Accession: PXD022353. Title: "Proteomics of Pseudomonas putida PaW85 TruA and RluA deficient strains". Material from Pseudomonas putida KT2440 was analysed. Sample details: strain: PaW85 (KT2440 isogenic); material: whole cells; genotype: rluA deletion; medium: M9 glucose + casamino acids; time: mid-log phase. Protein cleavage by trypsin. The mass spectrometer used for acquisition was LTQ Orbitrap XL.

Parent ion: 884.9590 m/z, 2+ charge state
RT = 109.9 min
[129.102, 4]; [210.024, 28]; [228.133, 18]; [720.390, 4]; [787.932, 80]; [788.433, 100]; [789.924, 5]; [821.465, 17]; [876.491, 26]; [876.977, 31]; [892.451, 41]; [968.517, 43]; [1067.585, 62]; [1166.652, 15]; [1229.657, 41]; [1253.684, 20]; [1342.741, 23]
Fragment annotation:
- 968.517: y9+
- 1067.585: y10+
- 1166.652: y11+
- 1253.684: y12+
- 129.102: y1-H2O+
Interpretation: LSEDASVVFTSSSVGRK
Confidence: 0.90
Modified residues: none; Precursor error: +1.8 ppm; Matched intensity: 26%; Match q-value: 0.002; Protein match: Oxidoreductase (yciK, Q88M12); Measured neutral mass: 1767.903 Da; Stretches of unproven order: L1-A5, F9-K17